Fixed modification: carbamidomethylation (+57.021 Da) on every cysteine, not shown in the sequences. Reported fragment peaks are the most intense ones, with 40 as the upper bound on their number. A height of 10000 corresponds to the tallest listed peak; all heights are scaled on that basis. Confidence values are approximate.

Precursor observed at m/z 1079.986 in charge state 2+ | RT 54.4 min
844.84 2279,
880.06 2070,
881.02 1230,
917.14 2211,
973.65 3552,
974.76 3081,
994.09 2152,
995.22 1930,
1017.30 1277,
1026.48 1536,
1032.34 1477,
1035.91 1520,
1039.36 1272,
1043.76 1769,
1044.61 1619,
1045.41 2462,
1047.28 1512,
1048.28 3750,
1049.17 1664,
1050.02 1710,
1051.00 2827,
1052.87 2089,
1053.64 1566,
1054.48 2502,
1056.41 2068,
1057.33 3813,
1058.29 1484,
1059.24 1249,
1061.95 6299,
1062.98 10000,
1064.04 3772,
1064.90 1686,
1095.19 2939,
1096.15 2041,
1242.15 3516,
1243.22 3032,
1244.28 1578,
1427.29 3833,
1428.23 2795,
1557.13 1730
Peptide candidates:
  VLNM[+15.9949]EEGGAFTNSSAEDMLK (confidence 90%)
Modified residues: oxidation on M4
Formula: C89H143N23O35S2
Monoisotopic mass: 2157.9558 Da
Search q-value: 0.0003
Assignments: y8 at 880.06, y9 at 994.09, y10 at 1095.19, y11 at 1242.15, y14 at 1427.29, y18++ at 973.65, b9 at 917.14, y8 isotope at 881.02, y10 isotope at 1096.15, y11 isotope at 1243.22, y14 isotope at 1428.23

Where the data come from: Proteolysis: trypsin. Fragmented by CID. The fragment scans are low resolution (about ±0.5 m/z).